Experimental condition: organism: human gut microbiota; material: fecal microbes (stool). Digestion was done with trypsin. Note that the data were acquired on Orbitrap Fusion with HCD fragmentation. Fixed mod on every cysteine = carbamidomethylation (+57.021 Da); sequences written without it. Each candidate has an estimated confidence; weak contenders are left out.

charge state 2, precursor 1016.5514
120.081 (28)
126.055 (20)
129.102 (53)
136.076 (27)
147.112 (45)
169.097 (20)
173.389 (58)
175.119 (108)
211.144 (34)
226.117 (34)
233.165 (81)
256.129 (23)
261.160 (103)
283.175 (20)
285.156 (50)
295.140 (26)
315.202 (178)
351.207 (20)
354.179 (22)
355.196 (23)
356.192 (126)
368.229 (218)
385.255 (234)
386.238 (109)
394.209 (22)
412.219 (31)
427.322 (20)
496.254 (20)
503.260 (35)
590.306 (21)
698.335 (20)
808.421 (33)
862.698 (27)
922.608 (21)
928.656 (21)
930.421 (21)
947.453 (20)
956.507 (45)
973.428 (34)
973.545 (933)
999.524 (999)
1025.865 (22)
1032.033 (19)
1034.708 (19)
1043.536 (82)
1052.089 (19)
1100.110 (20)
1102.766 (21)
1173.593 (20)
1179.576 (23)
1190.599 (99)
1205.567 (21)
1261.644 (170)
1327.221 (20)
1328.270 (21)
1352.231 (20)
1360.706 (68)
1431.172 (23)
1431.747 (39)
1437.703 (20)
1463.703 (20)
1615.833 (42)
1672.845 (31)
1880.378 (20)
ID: LFVGPSAVAFSNEDVIAPAK
Est. probability: 90%
Also possible: none in contention
Share of listed intensity explained: 29%; Cleavages seen: 11 of 19; Observed mass: 2031.088 Da
Assigned peaks: y1 +K at 147.112, y3 +PA at 315.202, y4 +A at 386.238, y9 at 956.507, y10 +S at 1043.536, y12 +AF at 1261.644, y13 +V at 1360.706, y14 +A at 1431.747, y16 +PS at 1615.833, y16++ at 808.421, y17 +G at 1672.845, b2 +LF at 261.160, y1-H2O at 129.102, y4-H2O at 368.229, b12-NH3 at 1173.593, a2 at 233.165, internal PSA at 256.129, internal PSAV at 355.196, F immonium at 120.081